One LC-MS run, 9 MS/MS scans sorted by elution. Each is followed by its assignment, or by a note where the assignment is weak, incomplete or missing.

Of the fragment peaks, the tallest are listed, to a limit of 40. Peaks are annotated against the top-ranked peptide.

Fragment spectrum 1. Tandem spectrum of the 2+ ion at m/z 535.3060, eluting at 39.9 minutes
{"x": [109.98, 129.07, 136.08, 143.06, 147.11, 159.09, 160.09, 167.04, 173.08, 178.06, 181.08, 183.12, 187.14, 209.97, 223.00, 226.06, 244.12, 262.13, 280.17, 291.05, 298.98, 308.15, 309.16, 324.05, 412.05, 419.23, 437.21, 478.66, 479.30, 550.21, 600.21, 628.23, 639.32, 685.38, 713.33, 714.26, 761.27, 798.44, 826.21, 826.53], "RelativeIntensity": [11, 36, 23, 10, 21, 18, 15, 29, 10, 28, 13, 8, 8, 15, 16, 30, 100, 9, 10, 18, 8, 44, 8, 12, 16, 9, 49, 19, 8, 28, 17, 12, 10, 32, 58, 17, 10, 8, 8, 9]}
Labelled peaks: y1 at 147.11, y2 at 244.12, y7²⁺ at 478.66, b2 at 308.15, b3 at 437.21, b4 at 550.21, b5 at 713.33, b6 at 826.53, y1-H2O at 129.07, y2-H2O at 226.06, b3-H2O at 419.23, a2 at 280.17, a6 at 798.44, immonium Y at 136.08, b5 13C at 714.26
Candidate: IH(cam)ELYLPK (confidence 75%)

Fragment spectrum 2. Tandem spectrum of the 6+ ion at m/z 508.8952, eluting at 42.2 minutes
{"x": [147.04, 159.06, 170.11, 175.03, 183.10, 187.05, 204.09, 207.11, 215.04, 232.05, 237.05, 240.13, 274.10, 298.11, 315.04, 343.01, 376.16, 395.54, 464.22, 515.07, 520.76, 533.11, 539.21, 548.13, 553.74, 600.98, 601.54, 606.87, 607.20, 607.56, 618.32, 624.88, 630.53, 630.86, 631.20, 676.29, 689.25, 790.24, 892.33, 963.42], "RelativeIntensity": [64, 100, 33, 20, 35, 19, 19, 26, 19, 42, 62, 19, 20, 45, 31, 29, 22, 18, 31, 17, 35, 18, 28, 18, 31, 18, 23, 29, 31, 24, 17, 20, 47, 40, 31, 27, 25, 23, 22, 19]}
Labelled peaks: no assignments
Candidate: no reliable match

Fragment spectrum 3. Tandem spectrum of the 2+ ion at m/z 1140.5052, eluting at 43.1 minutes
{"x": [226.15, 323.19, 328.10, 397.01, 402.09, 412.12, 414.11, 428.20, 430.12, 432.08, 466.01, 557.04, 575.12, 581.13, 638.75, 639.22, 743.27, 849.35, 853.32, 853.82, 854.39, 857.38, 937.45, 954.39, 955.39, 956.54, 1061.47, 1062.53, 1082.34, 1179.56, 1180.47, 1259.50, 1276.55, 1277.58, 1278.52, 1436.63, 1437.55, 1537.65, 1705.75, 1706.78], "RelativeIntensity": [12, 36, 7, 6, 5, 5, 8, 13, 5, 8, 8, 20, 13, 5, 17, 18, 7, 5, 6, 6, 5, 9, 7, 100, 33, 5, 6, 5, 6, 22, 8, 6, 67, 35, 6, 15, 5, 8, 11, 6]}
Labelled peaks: y4 at 428.20, y8 at 857.38, y9 at 954.39, y11 at 1179.56, y12 at 1276.55, y12²⁺ at 639.22, y13 at 1436.63, y14 at 1537.65, y16 at 1705.75, y16²⁺ at 853.82, b3 at 328.10, b5 at 575.12, y9-NH3 at 937.45, y12-NH3 at 1259.50, b4-H2O at 397.01, b5-H2O at 557.04, y9 13C at 955.39, y12 13C at 1277.58, y13 13C at 1437.55, y16 13C at 1706.78
Candidate: C(pyrocam)PSSC(cam)PATC(cam)PPKPPTC(cam)APGVR (confidence 70%)

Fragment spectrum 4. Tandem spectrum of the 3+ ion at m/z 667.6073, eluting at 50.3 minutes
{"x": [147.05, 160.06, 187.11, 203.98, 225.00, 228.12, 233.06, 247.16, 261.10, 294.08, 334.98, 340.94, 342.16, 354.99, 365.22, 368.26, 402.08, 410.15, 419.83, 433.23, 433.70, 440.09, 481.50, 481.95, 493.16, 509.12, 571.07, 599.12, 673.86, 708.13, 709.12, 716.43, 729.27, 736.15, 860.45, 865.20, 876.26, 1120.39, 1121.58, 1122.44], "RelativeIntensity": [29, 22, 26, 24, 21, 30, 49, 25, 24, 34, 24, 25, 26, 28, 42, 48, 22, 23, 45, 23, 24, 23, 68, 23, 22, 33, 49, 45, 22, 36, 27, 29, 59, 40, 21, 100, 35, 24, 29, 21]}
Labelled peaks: y1 at 147.05, y2 at 294.08, y3 at 365.22, y5 at 509.12, y7 at 729.27, y8 at 876.26, b5 at 599.12, b6 at 736.15, b7 at 865.20, b7²⁺ at 433.23, b8²⁺ at 481.50, a5 at 571.07, a6 at 708.13
Candidate: C(pyrocam)AC(cam)SHHEPYFGYSGAFK (confidence 60%)

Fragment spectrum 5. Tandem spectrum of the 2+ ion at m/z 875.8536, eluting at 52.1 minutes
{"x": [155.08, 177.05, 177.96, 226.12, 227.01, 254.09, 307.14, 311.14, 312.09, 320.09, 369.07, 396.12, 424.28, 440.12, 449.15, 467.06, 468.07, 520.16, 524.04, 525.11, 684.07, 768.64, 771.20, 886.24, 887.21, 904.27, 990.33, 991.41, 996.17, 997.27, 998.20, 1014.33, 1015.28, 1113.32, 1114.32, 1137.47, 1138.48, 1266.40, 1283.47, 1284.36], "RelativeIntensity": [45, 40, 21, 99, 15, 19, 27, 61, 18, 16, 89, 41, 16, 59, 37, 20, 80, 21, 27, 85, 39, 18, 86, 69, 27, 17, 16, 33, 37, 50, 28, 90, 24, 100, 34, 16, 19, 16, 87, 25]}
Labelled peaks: y2 at 307.14, y3 at 467.06, y4 at 524.04, y5 at 684.07, y6 at 771.20, y7 at 886.24, y8 at 1014.33, y9 at 1113.32, y11 at 1283.47, y14²⁺ at 768.64, b4 at 369.07, b5 at 468.07, b6 at 525.11, y3-H2O at 449.15, y8-NH3 at 997.27, a5 at 440.12, y11-NH3 or b13-H2O at 1266.40, y7 13C at 887.21, y8-NH3 13C at 998.20, y8 13C at 1015.28, y9 13C at 1114.32, y11 13C at 1284.36
Candidate: C(pyrocam)APGVGLVQDSC(cam)GC(cam)C(cam)K (confidence 70%)

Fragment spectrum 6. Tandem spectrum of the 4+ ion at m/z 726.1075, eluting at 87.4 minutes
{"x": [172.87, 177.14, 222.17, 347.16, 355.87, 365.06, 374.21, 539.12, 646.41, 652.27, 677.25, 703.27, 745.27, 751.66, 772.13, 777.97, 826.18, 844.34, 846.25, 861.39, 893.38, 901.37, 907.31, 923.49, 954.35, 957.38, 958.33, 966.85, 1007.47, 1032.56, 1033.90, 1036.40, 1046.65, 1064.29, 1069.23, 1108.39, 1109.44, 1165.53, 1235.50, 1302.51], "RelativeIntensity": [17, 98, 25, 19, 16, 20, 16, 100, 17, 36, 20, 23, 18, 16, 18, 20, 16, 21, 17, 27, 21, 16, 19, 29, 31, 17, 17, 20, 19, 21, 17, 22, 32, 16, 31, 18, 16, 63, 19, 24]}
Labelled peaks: y4 at 539.12, y5 at 652.27, y8 at 893.38, y10 at 1108.39, y11 at 1165.53, y12 at 1302.51, y14²⁺ at 772.13, b2 at 365.06, b8 at 1064.29, b15²⁺ at 954.35, b17²⁺ at 1033.90, b18²⁺ at 1069.23, a1 at 177.14, a8 at 1036.40
Candidate: (cam)-FC(cam)ADRPFLFFIQHGNTGAILFC(cam)GR (confidence 60%)

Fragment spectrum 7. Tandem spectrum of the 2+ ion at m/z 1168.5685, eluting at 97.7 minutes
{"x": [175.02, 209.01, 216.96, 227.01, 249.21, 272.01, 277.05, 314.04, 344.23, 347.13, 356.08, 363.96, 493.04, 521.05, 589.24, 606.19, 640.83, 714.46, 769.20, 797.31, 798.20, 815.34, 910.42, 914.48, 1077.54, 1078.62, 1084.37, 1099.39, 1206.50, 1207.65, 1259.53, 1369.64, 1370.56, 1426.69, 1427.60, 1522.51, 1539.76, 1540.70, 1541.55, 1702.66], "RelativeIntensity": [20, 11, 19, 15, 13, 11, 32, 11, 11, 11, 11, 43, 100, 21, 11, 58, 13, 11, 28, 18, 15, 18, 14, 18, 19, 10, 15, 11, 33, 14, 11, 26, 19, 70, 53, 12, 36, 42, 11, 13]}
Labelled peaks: y1 at 175.02, y6 at 714.46, y7 at 815.34, y8 at 914.48, y9 at 1077.54, y10 at 1206.50, y11 at 1369.64, y12 at 1426.69, y13 at 1539.76, b4 at 521.05, b6 at 797.31, b7 at 910.42, b10 at 1259.53, b2-H2O at 227.01, a2 at 216.96, a3 at 363.96, a4 at 493.04, a5 at 606.19, a6 at 769.20, y9 13C at 1078.62, y10 13C at 1207.65, y11 13C at 1370.56, y12 13C at 1427.60, y13 13C at 1540.70
Candidate: M(ox)D(-h2o)FELYLGYEYVTALQNLR (confidence 80%) or M(ox)DFE(-h2o)LYLGYEYVTALQNLR (confidence 5%)
The fragments leave the site open.

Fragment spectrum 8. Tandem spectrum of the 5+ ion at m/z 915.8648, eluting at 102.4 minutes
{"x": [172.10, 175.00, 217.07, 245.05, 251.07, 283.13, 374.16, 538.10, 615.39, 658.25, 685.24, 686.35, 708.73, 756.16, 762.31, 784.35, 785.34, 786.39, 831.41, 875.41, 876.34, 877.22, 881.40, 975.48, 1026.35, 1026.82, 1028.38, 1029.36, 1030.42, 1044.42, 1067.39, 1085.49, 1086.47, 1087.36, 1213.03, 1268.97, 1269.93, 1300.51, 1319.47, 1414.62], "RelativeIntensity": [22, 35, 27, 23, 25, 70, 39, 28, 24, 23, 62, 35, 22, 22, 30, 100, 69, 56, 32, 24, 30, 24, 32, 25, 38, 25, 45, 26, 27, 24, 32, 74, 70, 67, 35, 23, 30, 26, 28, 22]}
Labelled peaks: y1 at 175.00, y6 at 875.41, y8 at 1085.49, y10 at 1300.51, y11 at 1414.62, y20²⁺ at 1268.97, b2 at 251.07, b5 at 538.10, b6 at 685.24, b7 at 784.35, b8 at 881.40, y8-H2O at 1067.39, b6 13C at 686.35
Candidate: LHTDAFVPGQPFELQFLVLENEYQVFVNSKPIC(cam)QFAH(cam)R (confidence 35%)

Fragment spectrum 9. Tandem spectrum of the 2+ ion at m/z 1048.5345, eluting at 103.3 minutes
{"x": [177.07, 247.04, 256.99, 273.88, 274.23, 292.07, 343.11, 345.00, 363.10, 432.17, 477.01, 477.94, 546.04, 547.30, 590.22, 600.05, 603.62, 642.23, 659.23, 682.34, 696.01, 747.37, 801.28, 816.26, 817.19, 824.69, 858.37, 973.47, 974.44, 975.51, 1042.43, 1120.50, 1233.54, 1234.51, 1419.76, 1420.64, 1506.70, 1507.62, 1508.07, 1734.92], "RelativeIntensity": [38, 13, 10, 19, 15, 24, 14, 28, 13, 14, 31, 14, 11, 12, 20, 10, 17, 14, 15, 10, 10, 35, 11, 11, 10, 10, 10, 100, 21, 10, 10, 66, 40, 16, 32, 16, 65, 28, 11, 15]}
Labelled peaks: y3 at 343.11, y5 at 547.30, y7 at 747.37, y9 at 973.47, y10 at 1120.50, y11 at 1233.54, y12 at 1419.76, y13 at 1506.70, b2 at 292.07, b3 at 363.10, b4 at 477.01, b5 at 590.22, b3-H2O at 345.00, b6-H2O at 659.23, a1 at 177.07, y8-H2O or y15-H2O²⁺ at 858.37, y9 13C at 974.44, y11 13C at 1234.51, y12 13C at 1420.64, y13 13C at 1507.62
Candidate: (cam)-FSANLSWLFPELSGFPAR (confidence 70%)

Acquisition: The peptides come from proteins digested with trypsin. Ions fragmented via HCD. Fragment tolerance: 0.5 m/z.